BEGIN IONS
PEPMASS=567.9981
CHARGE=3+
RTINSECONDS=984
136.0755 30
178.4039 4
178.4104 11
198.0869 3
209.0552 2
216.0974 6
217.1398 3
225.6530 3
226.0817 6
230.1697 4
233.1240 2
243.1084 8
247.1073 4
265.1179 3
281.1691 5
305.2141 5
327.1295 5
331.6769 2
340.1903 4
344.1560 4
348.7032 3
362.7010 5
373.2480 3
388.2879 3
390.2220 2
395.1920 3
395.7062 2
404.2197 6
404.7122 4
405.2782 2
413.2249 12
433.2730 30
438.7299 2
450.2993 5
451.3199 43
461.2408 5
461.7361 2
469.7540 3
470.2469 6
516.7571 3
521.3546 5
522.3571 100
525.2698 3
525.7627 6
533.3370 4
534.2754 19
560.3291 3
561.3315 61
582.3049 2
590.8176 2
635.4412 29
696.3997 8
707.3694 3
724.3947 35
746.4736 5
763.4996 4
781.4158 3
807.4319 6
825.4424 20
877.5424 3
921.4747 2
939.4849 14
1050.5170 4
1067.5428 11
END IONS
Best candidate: (tmtpro)-QQYTNQLAK(tmtpro)
ID confidence: 0.99
Molecular formula: C63[13C]14H126N16[15N]4O22
Calculated monoisotopic mass: 1700.9707 Da
Error: +1.1 ppm
Backbone bonds with an ion: 8 of 8
Taxon: Homo sapiens
Measured neutral mass: 1700.972 Da
Labelled peaks: 451.3199 [y1+], 522.3571 [y2+], 635.4412 [y3+], 763.4996 [y4+], 877.5424 [y5+], 433.2730 [b1+], 561.3315 [b2+], 724.3947 [b3+], 825.4424 [b4+], 939.4849 [b5+], 1067.5428 [b6+], 746.4736 [y4-NH3+], 707.3694 [b3-NH3+], 807.4319 [b4-H2O+], 921.4747 [b5-H2O+], 1050.5170 [b6-NH3+], 405.2782 [a1+], 533.3370 [a2+], 696.3997 [a3+], 198.0869 [int TN-H2O], 216.0974 [int TN], 243.1084 [int NQ], 247.1073 [int YT-H2O], 265.1179 [int YT], 344.1560 [int TNQ], 136.0755 [immonium Y], 305.2141 [whole tag]

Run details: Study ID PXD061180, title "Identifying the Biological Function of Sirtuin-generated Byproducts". Organism of origin: Homo sapiens. Sample details: strain: HCT116; material: cell lysate; extract: soluble fraction after 48-58 °C heat gradient; multiplexed treatments: water control, O-acetyl-ADP-ribose, ADP-ribose, nicotinamide, NAD, AMP (1 mM each). Proteolytic enzyme: trypsin. Mass spectrometer: Orbitrap Fusion Lumos. Fragmentation method: HCD.